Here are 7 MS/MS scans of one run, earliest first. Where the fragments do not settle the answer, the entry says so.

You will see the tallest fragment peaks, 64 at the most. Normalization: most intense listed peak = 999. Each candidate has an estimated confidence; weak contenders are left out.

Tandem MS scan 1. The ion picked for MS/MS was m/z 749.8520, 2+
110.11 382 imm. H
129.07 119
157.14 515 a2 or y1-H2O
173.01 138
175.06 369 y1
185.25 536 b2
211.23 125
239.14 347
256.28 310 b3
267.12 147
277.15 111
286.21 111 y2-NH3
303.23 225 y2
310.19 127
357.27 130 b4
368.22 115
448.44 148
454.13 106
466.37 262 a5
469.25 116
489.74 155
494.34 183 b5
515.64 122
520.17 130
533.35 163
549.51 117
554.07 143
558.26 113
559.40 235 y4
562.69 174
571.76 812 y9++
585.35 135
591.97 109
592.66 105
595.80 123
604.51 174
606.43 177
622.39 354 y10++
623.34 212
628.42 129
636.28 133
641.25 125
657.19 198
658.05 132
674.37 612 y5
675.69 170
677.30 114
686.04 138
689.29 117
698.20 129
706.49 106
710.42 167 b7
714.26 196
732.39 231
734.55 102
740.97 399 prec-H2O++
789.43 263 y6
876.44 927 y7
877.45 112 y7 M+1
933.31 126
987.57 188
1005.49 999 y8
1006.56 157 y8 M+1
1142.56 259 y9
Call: ALATHESDN(+0.98)QQQR
Confidence in the match: 0.55
Other possibilities: ALATHESDNQQ(+0.98)QR (confidence 0.30); ALATHESDNQ(+0.98)QQR (confidence 0.10)

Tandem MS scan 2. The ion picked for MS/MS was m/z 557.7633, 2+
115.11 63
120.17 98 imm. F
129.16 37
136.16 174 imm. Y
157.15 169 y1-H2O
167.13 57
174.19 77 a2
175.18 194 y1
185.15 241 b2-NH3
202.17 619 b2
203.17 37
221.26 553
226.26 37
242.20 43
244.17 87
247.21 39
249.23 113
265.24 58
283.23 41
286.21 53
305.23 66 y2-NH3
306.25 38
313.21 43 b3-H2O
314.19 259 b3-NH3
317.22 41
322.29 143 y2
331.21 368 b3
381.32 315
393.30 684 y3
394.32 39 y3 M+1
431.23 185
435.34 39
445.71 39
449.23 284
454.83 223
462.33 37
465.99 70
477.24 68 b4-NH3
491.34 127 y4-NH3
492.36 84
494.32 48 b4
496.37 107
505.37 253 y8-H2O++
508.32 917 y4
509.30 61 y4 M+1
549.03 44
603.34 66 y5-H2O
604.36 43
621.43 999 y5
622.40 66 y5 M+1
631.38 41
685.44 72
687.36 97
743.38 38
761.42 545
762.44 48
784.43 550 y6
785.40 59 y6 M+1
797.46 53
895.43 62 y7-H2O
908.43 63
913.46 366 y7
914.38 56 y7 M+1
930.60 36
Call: SNEYLN(+0.98)AFR
Confidence in the match: 0.98
Molecular formula: C49H71N13O17; Backbone bonds with an ion: 7 of 8; Organism: Salmonella phage; Stretches of unproven order: S1-N2

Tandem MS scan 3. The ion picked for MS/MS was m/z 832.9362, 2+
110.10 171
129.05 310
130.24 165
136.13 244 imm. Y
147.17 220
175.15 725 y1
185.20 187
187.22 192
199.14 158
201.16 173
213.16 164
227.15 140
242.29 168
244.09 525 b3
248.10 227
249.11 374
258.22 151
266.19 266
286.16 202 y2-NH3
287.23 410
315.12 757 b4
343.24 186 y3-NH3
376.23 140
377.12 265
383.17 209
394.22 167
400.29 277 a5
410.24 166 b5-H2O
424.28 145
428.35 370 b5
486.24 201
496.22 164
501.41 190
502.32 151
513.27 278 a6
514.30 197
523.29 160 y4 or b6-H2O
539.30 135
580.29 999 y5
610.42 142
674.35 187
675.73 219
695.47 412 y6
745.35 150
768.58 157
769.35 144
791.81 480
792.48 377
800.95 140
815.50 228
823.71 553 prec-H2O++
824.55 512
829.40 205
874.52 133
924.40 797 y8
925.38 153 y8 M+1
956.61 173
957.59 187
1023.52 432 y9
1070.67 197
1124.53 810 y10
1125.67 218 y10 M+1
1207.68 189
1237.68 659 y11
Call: GEGAILTVTQN(+0.98)GYGKR
Confidence in the match: 0.98
Molecular formula: C71H117N21O25; Backbone bonds with an ion: 9 of 15; Stretches of unproven order: G1-G3, T9-Q10, G12-K15

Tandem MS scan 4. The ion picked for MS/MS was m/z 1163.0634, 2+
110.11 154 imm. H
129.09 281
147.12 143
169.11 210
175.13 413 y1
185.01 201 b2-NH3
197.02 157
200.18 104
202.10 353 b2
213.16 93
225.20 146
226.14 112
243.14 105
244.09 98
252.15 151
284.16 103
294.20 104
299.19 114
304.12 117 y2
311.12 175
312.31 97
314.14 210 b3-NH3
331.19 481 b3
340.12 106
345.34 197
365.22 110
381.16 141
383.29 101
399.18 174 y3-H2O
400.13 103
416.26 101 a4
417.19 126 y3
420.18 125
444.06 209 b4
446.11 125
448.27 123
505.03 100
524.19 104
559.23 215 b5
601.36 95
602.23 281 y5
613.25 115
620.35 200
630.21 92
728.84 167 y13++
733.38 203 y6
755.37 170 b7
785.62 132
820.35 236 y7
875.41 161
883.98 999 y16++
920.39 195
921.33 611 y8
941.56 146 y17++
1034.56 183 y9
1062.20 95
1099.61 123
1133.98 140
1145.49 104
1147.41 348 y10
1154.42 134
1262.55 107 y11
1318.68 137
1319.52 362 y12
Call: SNELDPVNHGDLITSMGQLQ(+0.98)R
Confidence in the match: 0.90
Other possibilities: SNELDPVNHGDLITSMGQ(+0.98)LQR (confidence 0.10)
Molecular formula: C96H157N29O36S; Backbone bonds with an ion: 17 of 20; Stretches of unproven order: S1-N2, P6-V7, G17-Q18

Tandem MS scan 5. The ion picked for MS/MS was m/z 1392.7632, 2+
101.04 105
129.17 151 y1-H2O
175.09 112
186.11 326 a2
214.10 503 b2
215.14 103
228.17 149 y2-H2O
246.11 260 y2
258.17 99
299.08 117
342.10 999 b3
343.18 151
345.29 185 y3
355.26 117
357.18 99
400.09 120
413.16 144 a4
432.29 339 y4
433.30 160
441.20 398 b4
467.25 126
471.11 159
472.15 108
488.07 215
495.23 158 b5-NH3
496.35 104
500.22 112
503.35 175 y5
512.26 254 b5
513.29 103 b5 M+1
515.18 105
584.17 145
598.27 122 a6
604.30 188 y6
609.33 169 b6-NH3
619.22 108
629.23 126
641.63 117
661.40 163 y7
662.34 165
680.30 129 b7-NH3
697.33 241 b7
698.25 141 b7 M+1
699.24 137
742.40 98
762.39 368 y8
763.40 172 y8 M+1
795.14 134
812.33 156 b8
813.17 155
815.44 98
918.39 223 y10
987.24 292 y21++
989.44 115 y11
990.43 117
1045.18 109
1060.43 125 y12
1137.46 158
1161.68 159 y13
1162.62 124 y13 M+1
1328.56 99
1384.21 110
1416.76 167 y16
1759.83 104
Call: NVQVANADLTE(+14.02)AKAALTAAGVTGTASVVK
Confidence in the match: 0.65
Other possibilities: NVQVANADLTEAK(+14.02)AALTAAGVTGTASVVK (confidence 0.25)

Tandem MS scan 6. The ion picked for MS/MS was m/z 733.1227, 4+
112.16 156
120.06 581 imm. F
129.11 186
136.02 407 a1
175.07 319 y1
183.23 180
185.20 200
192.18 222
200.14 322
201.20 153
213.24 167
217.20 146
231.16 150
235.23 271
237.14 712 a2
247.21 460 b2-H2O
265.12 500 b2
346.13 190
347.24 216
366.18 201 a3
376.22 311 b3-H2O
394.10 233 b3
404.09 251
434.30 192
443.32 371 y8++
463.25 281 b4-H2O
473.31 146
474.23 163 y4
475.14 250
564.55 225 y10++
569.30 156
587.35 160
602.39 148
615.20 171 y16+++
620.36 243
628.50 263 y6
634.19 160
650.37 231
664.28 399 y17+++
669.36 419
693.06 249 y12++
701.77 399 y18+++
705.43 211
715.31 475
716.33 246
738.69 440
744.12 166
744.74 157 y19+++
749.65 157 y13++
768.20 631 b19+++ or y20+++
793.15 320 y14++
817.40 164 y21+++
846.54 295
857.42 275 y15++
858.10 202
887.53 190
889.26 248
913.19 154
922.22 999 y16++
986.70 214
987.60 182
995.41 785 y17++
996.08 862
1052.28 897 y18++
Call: M(+31.99)TESFAQLFEESLKEIETRPGSIVR
Confidence in the match: 0.85
Other possibilities: anything else (confidence 0.15)
Molecular formula: C127H205N33O44S; Backbone bonds with an ion: 16 of 24; Stretches of unproven order: M1-T2, F5-A6, K14-E15, I16-E17, T18-R19, P20-G21, S22-V24

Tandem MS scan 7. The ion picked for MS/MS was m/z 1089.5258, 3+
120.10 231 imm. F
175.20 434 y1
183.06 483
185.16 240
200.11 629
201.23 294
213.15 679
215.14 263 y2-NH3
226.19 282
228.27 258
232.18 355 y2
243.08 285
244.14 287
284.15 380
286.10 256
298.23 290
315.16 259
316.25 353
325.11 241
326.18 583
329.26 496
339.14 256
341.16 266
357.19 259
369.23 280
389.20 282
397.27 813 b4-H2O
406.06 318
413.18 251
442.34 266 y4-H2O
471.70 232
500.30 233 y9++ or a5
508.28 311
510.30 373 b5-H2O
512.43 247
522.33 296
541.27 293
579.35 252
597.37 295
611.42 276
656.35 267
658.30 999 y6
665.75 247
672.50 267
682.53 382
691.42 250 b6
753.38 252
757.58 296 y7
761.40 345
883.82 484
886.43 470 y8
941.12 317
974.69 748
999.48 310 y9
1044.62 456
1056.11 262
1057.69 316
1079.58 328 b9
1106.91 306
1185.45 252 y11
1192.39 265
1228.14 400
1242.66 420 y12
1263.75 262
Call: EGNNLYC(+57.02)EVPINFAM(+15.99)AALGGEIEVPTLDGR picked at isotope +1
Confidence in the match: 0.90
Molecular formula: C141H221N37O48S2; Backbone bonds with an ion: 10 of 29; Stretches of unproven order: E1-Y6, C7-V9, P10-L18, G20-E21, P25-D28

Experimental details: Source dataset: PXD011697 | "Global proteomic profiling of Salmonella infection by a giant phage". Sample source (organism): Salmonella phage SPN3US. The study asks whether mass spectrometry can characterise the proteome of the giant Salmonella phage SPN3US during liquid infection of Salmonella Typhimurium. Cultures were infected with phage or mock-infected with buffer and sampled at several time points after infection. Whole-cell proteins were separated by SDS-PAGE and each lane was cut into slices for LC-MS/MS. Conditions of this sample: material: cells; medium: M9CA medium with glucose. Enzymatic digestion was performed using trypsin. The data come from Orbitrap Fusion Lumos. Fragments were measured at unit resolution, so match them within 0.5 m/z.